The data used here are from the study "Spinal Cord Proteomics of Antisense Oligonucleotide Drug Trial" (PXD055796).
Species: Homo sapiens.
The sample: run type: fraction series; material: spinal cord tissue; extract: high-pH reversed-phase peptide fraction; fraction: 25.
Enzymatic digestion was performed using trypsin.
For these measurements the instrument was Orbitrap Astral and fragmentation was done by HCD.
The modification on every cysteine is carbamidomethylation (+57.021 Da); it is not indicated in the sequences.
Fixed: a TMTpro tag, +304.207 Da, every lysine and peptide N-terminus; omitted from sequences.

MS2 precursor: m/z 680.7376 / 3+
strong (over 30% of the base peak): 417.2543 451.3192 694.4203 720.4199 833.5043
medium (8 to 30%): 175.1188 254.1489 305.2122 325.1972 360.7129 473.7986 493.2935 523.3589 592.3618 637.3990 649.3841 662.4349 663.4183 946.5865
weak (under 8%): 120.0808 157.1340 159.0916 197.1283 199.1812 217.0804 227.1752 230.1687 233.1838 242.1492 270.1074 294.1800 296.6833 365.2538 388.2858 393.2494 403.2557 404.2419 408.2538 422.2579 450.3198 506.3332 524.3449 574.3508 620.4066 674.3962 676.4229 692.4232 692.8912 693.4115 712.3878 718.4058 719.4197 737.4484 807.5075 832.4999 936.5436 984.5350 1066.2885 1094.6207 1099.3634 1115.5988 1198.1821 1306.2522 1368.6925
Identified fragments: 451.32 [y1 +K], 637.40 [y2 +W], 694.42 [y3 +G], 807.51 [y4 +L], 936.54 [y5 +E], 1094.62 [y7 +AS], 493.29 [b2 +ST], 592.36 [b3 +V], 649.38 [b4 +G], 720.42 [b5 +A], 833.50 [b6 +L], 946.59 [b7 +L], 574.35 [b3-H2O], 692.42 [a5], 199.18 [int LL-CO], 217.08 [int SE], 227.18 [int LL], 242.15 [int GAL], 159.09 [immonium W], 305.21 [whole tag]
Potential peptides: {"STVGALLASELGWK": "99%"}
Formula: C81[13C]14H156N18[15N]4O26 | Error: -0.1 ppm | Bonds covered: 11 of 13 | Source protein: Probable gluconokinase (IDNK, Q5T6J7) | Residues: 18-31 | Taxon: Homo sapiens | Precursor neutral mass: 2039.191 Da | Residues the ladder does not order: S1-T2, A8-S9